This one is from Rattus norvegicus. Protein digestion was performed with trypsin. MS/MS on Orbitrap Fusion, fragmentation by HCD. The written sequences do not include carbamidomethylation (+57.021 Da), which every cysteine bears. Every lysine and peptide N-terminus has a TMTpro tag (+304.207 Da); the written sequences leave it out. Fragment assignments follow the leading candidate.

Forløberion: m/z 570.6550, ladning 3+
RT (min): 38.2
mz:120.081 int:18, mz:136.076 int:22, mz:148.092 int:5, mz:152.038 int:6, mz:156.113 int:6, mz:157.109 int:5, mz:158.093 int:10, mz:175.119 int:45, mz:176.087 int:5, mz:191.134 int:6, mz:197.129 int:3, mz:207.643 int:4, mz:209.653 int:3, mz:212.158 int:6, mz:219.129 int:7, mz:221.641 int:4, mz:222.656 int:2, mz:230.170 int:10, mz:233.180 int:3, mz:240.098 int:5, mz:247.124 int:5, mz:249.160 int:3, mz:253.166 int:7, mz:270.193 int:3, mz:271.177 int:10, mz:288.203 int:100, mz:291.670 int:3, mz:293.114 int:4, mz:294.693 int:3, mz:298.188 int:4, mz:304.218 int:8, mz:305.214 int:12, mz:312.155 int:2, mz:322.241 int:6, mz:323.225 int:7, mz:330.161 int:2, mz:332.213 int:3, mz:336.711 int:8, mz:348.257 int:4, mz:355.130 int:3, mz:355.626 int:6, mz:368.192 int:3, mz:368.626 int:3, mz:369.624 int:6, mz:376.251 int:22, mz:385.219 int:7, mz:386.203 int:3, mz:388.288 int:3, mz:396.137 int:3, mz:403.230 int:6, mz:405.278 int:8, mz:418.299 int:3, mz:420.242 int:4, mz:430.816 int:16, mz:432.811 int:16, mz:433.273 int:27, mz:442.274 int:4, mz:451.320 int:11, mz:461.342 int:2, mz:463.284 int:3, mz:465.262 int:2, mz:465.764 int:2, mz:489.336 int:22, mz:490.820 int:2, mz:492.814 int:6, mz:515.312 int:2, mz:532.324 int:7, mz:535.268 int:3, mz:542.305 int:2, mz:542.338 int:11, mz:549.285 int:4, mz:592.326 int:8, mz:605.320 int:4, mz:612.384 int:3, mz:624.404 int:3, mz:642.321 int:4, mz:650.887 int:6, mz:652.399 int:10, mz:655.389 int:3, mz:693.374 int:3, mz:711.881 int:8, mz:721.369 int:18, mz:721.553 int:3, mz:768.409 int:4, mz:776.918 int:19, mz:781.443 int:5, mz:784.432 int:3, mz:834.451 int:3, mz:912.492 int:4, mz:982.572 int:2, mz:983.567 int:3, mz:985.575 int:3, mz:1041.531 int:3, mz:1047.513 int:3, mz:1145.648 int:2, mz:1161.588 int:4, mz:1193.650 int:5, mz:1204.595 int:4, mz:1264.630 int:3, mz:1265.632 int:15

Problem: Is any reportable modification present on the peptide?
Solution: Nope.

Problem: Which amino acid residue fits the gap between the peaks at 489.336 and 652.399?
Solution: The peaks are 163.063 apart, matching tyrosine (Y) with residue mass 163.063.

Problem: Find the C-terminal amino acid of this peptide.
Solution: That is arginine (R).

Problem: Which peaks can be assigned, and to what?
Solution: {"y1+ +R": 175.12, "y2+ +L": 288.20, "y3+ +D": 403.23, "y5++ +IR": 336.71, "y7++ +QE": 465.26, "b1+ +A": 376.25, "b2+ +L": 489.34, "b3+ +Y": 652.40, "b4+ +E": 781.44, "b9++": 711.88, "y1-H2O+": 157.11, "y1-NH3+": 158.09, "y2-H2O+": 270.19, "y2-NH3+": 271.18, "y3-H2O+": 385.22, "y3-NH3+": 386.20, "y4-NH3+": 542.31, "y5-NH3+": 655.39, "y6-NH3+": 784.43, "y7-NH3+": 912.49, "y8-NH3+": 1041.53, "y9-NH3+": 1204.60, "a1+": 348.26, "a2+": 461.34, "a3+": 624.40, "internal-YE": 293.11, "imm. Y": 136.08, "tag ion": 305.21, "y7++ isotope": 465.76}

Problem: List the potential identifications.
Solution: ALYEQEIRDLR
Match probability: 99%